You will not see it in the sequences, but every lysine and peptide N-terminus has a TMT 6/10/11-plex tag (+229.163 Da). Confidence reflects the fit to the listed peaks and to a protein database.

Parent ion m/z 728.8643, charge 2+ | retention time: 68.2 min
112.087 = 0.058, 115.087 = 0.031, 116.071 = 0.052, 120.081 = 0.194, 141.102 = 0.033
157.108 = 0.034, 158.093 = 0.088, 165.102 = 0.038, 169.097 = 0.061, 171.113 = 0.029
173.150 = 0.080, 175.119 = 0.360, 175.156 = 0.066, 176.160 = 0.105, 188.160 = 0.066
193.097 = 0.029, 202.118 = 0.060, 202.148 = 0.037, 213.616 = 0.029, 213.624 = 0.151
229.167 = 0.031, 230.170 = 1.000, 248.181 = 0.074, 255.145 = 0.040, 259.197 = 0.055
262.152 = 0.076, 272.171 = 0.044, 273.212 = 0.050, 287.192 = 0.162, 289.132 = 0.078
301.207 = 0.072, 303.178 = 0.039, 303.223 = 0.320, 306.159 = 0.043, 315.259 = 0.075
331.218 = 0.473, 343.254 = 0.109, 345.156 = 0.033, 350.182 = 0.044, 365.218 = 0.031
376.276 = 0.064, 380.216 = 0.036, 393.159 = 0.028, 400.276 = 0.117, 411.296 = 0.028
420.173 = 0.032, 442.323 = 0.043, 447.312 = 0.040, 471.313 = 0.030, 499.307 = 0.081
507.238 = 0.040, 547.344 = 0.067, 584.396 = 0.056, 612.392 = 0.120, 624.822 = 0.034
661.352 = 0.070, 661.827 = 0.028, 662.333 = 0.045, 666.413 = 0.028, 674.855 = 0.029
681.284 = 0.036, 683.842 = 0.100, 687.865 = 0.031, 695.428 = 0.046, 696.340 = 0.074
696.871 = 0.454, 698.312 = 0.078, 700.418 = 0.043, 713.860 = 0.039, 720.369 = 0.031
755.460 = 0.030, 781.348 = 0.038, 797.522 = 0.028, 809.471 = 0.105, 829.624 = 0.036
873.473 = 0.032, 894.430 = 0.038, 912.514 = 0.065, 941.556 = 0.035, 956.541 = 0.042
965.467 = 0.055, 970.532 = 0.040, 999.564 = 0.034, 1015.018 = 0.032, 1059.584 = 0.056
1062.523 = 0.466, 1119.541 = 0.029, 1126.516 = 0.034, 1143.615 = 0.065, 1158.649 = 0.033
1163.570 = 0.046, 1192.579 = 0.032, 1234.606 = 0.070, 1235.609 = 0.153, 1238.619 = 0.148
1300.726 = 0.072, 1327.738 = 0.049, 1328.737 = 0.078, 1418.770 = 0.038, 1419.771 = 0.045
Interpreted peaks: 175.12 is y1, 306.16 is y2, 698.31 is y5, 1126.52 is y9, 331.22 is b1, 499.31 is b3, 612.39 is b4, 873.47 is b6, 157.11 is y1-H2O, 158.09 is y1-NH3, 289.13 is y2-NH3, 420.17 is y3-NH3, 681.28 is y5-NH3, 781.35 is y6-CH4SO, 894.43 is y7-CH4SO, 965.47 is y8-CH4SO, 1062.52 is y9-CH4SO, 695.43 is b5-CH4SO, 809.47 is b6-CH4SO, 956.54 is b7-CH4SO, 303.22 is a1, 400.28 is a2, 471.31 is a3, 584.40 is a4, 696.87 is precursor-CH4SO 2+, 393.16 is internal NFM, 112.09 is R-NH3 immonium, 120.08 is F immonium, 230.17 is cleaved tag
Top candidate: TPALM(ox)NFMMR - 99%
Molecular formula: C60[13C]4H106N15[15N]O16S3
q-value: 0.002
From protein: Growth hormone inducible transmembrane protein (GHITM, K9K4F5)
Neutral mass: 1455.714 Da
Residues whose order the peaks leave open: P2-A3, F7-M8

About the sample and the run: Sample species: Equus caballus. Conditions of this sample: strain: Warmblood; material: gluteus medius muscle; mixed groups: myofibrillar myopathy and control horses in one TMT10 set; extract: RIPA buffer protein extract, tryptic peptides. Digestion: trypsin. Acquired on Q Exactive HF.